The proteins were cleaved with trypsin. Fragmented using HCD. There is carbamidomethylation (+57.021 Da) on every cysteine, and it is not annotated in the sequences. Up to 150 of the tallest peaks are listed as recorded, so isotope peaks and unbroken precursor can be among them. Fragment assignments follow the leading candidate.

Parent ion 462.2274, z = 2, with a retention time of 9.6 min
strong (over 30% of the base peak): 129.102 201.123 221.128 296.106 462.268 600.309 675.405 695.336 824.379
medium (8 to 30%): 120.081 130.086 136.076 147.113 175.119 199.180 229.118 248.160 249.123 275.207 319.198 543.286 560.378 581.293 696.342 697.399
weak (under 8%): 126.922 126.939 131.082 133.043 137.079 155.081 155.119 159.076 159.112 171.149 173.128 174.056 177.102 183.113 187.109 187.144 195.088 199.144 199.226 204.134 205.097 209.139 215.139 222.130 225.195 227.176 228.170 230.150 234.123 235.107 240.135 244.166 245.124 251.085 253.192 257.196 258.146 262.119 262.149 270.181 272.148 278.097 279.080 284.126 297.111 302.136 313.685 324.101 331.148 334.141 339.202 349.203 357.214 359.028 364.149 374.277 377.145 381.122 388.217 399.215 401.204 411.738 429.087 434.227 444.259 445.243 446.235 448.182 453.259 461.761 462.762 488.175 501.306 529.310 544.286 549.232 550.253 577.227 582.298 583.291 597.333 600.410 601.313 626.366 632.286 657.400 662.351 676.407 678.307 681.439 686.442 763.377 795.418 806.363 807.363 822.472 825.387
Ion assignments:
y6: 695.336
a2: 201.123
y7: 824.379
y1-H2O: 129.102
b2: 229.118
y1: 147.113
y2: 248.160
Imm-F: 120.081
y5: 581.293
y6 isotope: 696.342
y3: 319.198
y1-NH3: 130.086
y7-H2O: 806.363
y7 isotope: 825.387
y6-NH3: 678.307
y7-H2O isotope: 807.363
y4: 434.227
y2-H2O: 230.150
internal NFD: 377.145
y5 isotope: 582.298
internal FDA: 334.141
internal NFDA: 448.182
Best candidate: VENFDATK, 0.99
Precursor error: +0.7 ppm
Share of listed intensity explained: 34%
Bond coverage: 7 of 7
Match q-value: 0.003
Precursor neutral mass: 922.440 Da
Peptide ends: one end was not made by the enzyme